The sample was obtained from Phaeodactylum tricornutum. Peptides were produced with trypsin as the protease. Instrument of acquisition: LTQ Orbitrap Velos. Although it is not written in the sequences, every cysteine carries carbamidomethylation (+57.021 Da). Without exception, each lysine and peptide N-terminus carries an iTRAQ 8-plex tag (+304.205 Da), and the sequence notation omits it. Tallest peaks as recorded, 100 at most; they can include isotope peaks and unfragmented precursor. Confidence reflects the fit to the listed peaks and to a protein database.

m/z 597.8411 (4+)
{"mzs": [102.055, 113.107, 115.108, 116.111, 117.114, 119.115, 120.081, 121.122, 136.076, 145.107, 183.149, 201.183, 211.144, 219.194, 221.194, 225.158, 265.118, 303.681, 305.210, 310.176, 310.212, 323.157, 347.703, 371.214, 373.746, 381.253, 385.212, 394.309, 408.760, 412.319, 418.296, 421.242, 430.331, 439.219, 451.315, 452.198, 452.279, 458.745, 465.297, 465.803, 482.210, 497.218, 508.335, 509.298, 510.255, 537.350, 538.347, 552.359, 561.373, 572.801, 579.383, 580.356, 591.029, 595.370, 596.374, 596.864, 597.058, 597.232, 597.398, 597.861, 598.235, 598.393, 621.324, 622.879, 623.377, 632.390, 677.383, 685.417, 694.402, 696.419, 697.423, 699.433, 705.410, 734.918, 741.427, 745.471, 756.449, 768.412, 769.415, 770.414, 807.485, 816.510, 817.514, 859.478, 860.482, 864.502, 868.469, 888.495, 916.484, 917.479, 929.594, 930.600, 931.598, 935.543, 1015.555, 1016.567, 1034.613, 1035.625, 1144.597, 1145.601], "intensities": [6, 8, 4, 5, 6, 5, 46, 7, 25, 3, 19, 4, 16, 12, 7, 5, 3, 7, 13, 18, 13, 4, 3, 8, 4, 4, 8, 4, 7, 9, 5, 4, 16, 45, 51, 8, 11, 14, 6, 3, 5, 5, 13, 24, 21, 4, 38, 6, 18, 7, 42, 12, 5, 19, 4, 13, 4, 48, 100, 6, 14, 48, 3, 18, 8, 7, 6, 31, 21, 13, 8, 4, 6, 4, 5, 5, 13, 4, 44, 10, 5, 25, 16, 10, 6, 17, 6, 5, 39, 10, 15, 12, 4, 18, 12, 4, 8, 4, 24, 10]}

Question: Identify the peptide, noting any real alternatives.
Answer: FGPYFVEPIVAGLNEK
Posterior probability: 0.99
Could also be: none close

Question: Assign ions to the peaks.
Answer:
ion	m/z
imm E	102.06
reporter	113.11
reporter	115.11
reporter	116.11
reporter	117.11
reporter	119.12
reporter	121.12
imm Y	136.08
whole tag	305.21
PIV internal	310.21
y3++	347.70
y1	451.32
b1	452.28
b2	509.30
y2	580.36
y9++	622.88
y9++ iso1	623.38
y3-NH3	677.38
y3	694.40
b4	769.42
b4 iso1	770.41
y4	807.49
y5	864.50
a5	888.50
b5	916.48
y6	935.54
b6	1015.56
b6 iso1	1016.57
y7	1034.61
y7 iso1	1035.63
b7	1144.60
b7 iso1	1145.60

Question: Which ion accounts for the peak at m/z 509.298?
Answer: m/z 509.298 corresponds to b2, i.e. the first 2 residues (FG), charge 1+.

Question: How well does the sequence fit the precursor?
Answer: Since the calculated m/z is 597.8410, the error works out to +0.1 ppm.

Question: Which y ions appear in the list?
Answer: y1, y2, y3, y4, y5, y6, y7 and y9.

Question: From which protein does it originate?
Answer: Proteasome subunit beta (PHATRDRAFT_30003, B7G8Z3), residues 100 to 115.